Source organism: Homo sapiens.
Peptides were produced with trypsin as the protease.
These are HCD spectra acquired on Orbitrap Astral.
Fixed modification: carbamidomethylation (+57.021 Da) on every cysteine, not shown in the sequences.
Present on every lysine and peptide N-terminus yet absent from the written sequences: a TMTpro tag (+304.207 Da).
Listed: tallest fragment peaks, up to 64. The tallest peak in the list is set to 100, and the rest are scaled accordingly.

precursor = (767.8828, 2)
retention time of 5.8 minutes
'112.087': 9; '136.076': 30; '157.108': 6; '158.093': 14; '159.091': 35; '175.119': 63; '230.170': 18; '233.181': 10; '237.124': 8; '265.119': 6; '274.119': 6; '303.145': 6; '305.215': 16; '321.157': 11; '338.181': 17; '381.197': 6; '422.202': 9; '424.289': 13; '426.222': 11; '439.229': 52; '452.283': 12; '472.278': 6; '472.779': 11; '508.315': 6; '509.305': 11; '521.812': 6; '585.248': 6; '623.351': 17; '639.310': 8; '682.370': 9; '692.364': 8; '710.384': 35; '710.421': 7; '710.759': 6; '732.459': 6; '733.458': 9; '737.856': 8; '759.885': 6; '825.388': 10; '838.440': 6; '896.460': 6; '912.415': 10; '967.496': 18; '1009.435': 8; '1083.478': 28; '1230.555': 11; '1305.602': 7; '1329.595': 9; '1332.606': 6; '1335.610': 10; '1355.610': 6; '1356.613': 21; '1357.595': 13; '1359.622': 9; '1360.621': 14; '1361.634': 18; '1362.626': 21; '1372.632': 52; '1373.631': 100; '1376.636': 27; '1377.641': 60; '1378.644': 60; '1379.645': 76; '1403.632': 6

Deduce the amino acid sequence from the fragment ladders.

The precursor at m/z 767.8828, charge 2+, has a neutral mass of 1533.751 Da.

y series (read from the C-terminus; start 19.018, water plus a proton):
y1 175.119: +156.101 = R
y2 338.181: +163.062 = Y
y3 439.229: +101.048 = T
y5 639.310: +200.081 = a mass that would fit A + E
y6 825.388: +186.078 = W
y7 912.415: +87.027 = S
y9 1083.478: +171.063 = a mass that would fit G + N
How far from the last y ion to MH+? 451.28 = F with the terminal +304.21

b ladder, read from the N-terminal end, beginning with a proton (1.007):
b1 452.283: +451.276 = F with the terminal +304.21
b2 509.305: +57.022 = G
b3 623.351: +114.046 = N
b4 710.384: +87.033 = S
b5 896.460: +186.076 = W
b6 967.496: +71.036 = A

From b 967.496, y 439.229 and the neutral mass: 129.04 = E

The spectrum is assigned to FGNSWAETYR, calculated mass 1533.754 Da.

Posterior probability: 0.99
Marked peaks: 112.087 -> imm. R-NH3, 136.076 -> imm. Y, 157.108 -> y1-H2O, 158.093 -> y1-NH3, 159.091 -> imm. W, 175.119 -> y1, 305.215 -> whole tag, 321.157 -> y2-NH3, 338.181 -> y2, 422.202 -> y3-NH3, 424.289 -> a1, 439.229 -> y3, 452.283 -> b1, 509.305 -> b2, 623.351 -> b3, 639.310 -> y5, 692.364 -> b4-H2O, 710.384 -> b4, 825.388 -> y6, 896.460 -> b5, 912.415 -> y7, 967.496 -> b6, 1009.435 -> y8-NH3, 1083.478 -> y9